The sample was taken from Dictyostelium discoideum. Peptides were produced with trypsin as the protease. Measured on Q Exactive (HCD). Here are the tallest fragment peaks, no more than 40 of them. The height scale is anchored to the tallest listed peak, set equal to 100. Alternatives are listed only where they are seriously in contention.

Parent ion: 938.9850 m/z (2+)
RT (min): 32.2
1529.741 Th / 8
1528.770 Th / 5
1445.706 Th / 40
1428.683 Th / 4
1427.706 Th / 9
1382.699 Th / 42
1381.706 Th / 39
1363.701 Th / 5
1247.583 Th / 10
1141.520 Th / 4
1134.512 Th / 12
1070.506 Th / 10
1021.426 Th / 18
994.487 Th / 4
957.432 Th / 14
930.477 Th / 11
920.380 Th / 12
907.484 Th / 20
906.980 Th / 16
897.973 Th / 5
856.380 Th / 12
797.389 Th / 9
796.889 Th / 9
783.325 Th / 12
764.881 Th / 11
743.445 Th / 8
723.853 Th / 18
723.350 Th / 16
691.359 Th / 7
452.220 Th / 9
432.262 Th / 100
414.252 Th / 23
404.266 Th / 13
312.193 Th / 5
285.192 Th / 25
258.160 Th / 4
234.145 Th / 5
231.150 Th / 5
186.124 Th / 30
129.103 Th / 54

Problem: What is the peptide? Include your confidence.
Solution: VGKFPTLLTHSEDM(ox)ASK (very high, 99%)

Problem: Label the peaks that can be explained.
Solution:
m/z 234.145: y2 +SK
m/z 452.220: y4 +M(ox)A
m/z 783.325: y7 +SED
m/z 920.380: y8 +H
m/z 1021.426: y9 +T
m/z 1134.512: y10 +L
m/z 1247.583: y11 +L
m/z 1445.706: y13 +PT
m/z 723.350: y13^2
m/z 796.889: y14^2 +F
m/z 285.192: b3 +VGK
m/z 432.262: b4 +F
m/z 743.445: b7 +PTL
m/z 856.380: y8-64
m/z 957.432: y9-64
m/z 1070.506: y10-64
m/z 1381.706: y13-64
m/z 1428.683: y13-17
m/z 1528.770: y14-64
m/z 414.252: b4-18
m/z 129.103: a2
m/z 404.266: a4
m/z 906.980: p-64^2
m/z 186.124: int GK
m/z 312.193: int PTL
m/z 723.853: y13^2 iso1
m/z 797.389: y14^2 iso1
m/z 907.484: p-64^2 iso1
m/z 1382.699: y13-64 iso1

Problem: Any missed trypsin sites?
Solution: Yes: after K3 (1 in all).